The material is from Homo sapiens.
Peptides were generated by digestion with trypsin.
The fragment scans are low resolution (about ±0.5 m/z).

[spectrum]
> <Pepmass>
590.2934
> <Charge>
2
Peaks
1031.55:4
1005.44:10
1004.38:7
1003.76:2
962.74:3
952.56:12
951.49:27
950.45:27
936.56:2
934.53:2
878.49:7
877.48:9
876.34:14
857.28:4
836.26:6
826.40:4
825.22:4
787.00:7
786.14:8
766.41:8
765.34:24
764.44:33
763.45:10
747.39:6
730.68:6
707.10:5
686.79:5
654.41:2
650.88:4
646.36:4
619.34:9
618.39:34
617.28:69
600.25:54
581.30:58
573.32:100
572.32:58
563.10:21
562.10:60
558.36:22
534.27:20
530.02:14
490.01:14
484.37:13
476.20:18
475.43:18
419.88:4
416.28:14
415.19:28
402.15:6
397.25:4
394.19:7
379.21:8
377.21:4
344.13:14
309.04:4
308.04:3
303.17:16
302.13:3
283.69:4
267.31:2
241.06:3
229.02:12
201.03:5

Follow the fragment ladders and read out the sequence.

The precursor, m/z 590.2934 with charge state 2+, has neutral mass 1178.572 Da.

y ions in order from the C-terminus, measured from water plus a proton (19.018):
y2 303.17: +284.15 = a gap that could be F + H, or H + M(+15.99), or K/Q + R
y3 416.28: +113.11 = L/I
y(n) 951.49: +535.21 = an unassigned stretch
Last y -> MH+ (whole peptide): 228.09 = a gap that could be D + L/I, or E + V, or M + P, or N + N

We read the b series from the N-terminus, starting from a proton (1.007):
b2 229.02: +228.01 = a gap that could be D + L/I, or E + V, or M + P, or N + N
b3 344.13: +115.11 = D
b4 415.19: +71.06 = A
b5 562.10: +146.91 = F
b(n) 764.44: +202.34 = a gap that could be A + M, or D + S, or T + T
b(n) 1005.44: +241.00 = a gap that could be K/Q + L/I
Step from the last b ion to MH+ less water: 156.13 = R

b 1005.44 plus y 303.17 differs from the neutral mass plus two protons by 128.02 = K/Q

These singly charged ions give only part of the sequence: [228.01 Da]DAF[202.34 Da]L(K/Q)R. Any L could be I.

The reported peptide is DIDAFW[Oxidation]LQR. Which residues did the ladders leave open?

- DI: calculated 228.111, observed 228.01
- W[Oxidation]: calculated 202.074, observed 202.34
Whole peptide: calculated 1178.572 Da, measured 1178.572.

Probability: 90%
Marked peaks: 201.03: a2, 229.02: b2, 303.17: y2, 344.13: b3, 397.25: b4-H2O, 415.19: b4, 416.28: y3, 534.27: a5, 562.10: b5, 563.10: b5 M+1, 581.30: p-H2O++, 764.44: b6, 934.53: y7-NH3, 951.49: y7, 952.56: y7 M+1, 1005.44: b8